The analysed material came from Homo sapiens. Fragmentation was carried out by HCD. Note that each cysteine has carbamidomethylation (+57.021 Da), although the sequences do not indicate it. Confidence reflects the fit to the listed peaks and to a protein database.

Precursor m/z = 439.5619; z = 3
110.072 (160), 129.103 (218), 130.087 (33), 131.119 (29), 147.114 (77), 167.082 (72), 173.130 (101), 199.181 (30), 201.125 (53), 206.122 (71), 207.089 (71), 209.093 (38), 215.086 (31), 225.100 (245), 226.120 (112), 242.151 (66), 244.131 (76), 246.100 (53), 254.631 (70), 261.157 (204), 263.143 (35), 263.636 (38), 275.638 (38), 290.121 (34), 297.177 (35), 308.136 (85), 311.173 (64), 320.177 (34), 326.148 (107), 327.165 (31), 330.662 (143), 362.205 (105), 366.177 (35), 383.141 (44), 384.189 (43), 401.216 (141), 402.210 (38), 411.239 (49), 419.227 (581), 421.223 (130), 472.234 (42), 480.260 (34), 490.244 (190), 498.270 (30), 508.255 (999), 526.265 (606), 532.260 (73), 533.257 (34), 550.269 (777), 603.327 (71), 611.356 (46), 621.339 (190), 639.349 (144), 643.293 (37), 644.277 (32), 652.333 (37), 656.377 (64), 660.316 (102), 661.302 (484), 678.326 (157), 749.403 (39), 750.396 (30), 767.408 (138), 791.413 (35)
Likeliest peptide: HSTISLQMGTNK (99%)
PTMs: none; Monoisotopic mass: 1315.6554 Da; Bond coverage: 9 of 11; Protein match: Calponin-2 (CNN2, Q99439); Measured neutral mass: 1315.664 Da
Annotation: 110.072 is imm H; 129.103 is y1-18; 130.087 is y1-17; 147.114 is y1; 173.130 is IS-28 internal; 201.125 is IS internal; 207.089 is b2-18; 225.100 is b2; 242.151 is LQ internal; 244.131 is y2-17; 254.631 is b5-18(2+); 261.157 is y2; 263.636 is b5(2+); 275.638 is y5(2+); 290.121 is MGT internal; 308.136 is b3-18; 311.173 is b6-18(2+); 320.177 is b6(2+); 326.148 is b3; 330.662 is y6-18(2+); 362.205 is y3; 401.216 is y4-18; 419.227 is y4; 421.223 is b4-18; 498.270 is a5; 508.255 is b5-18; 526.265 is b5; 532.260 is y5-18; 550.269 is y5; 611.356 is a6; 621.339 is b6-18; 639.349 is b6; 660.316 is y6-18; 661.302 is y6-17; 678.326 is y6; 749.403 is b7-18; 767.408 is b7; 791.413 is y7